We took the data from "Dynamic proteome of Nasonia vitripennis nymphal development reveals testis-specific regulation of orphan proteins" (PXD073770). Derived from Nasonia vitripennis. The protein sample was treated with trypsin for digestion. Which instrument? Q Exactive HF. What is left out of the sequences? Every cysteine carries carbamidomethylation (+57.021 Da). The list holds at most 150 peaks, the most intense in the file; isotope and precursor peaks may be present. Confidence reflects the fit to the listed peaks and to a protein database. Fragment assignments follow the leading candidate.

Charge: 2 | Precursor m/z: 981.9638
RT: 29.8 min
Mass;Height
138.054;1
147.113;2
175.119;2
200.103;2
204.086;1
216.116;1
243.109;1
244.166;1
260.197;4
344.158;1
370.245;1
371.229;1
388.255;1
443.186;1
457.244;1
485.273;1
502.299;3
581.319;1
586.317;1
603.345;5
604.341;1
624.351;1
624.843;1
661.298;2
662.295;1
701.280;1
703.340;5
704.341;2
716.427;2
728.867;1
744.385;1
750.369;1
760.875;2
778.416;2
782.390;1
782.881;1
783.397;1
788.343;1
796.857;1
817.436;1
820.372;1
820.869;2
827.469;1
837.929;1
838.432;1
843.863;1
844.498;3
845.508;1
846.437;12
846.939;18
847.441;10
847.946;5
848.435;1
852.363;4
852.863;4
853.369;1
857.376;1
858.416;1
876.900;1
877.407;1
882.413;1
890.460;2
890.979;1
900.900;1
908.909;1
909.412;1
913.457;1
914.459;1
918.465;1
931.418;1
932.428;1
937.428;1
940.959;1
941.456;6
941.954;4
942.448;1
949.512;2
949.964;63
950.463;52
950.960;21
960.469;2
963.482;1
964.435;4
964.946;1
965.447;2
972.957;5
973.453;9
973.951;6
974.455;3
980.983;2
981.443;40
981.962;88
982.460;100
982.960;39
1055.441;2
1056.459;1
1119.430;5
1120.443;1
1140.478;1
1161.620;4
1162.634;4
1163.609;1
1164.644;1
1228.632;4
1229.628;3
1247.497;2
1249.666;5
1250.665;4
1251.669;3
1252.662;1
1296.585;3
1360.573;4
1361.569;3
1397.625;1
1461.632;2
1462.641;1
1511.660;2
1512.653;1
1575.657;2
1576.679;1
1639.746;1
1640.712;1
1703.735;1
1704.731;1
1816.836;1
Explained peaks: 147.113 [y1 +K]; 260.197 [y2 +L]; 388.255 [y3 +Q]; 502.299 [y4 +N]; 603.345 [y5 +T]; 716.427 [y6 +L]; 844.498 [y7 +Q]; 760.875 [y12(2+)]; 882.413 [y14(2+) +QD]; 200.103 [b2 +AQ]; 443.186 [b4 +QD]; 701.280 [b6 +EE]; 857.376 [b7 +R]; 1119.430 [b9 +M[Oxidation]D]; 1247.497 [b10 +Q]; 1360.573 [b11 +L]; 1461.632 [b12 +T]; 1575.657 [b13 +N]; 788.343 [b13(2+)]; 1703.735 [b14 +Q]; 852.363 [b14(2+)]; 1816.836 [b15 +L]; 908.909 [b15(2+)]; 370.245 [y3-18]; 371.229 [y3-17]; 485.273 [y4-17]; 586.317 [y5-17]; 827.469 [y7-17]; 937.428 [y15-18(2+)]; 1055.441 [b9-64]; 1296.585 [b11-64]; 1397.625 [b12-64]; 843.863 [b14-17(2+)]; 949.964 [parent-64(2+)]; 972.957 [parent-18(2+)]; 973.453 [parent-17(2+)]; 981.962 [parent(2+)]; 344.158 [int(TNQ)]; 457.244 [int(QLTN)]; 845.508 [y7+i]; 852.863 [b14(2+)+i]; 853.369 [b14(2+)+2i]; 909.412 [b15(2+)+i]; 950.463 [parent-64(2+)+i]; 950.960 [parent-64(2+)+2i]; 973.951 [parent-17(2+)+i]; 974.455 [parent-17(2+)+2i]; 982.460 [parent(2+)+i]; 982.960 [parent(2+)+2i]; 1120.443 [b9+i]; 1361.569 [b11+i]; 1462.641 [b12+i]; 1704.731 [b14+i]
Best candidate: AQQDEERM[Oxidation]DQLTNQLK (99%)
Modified residues: oxidation on M8; Molecular formula: C78H131N25O32S; Intensity explained: 71%; Backbone bonds with an ion: 11 of 15; Source protein: Tropomyosin-1 (100113505, A0A7M7TD49); Protein positions: 134-149; Measured neutral mass: 1961.913 Da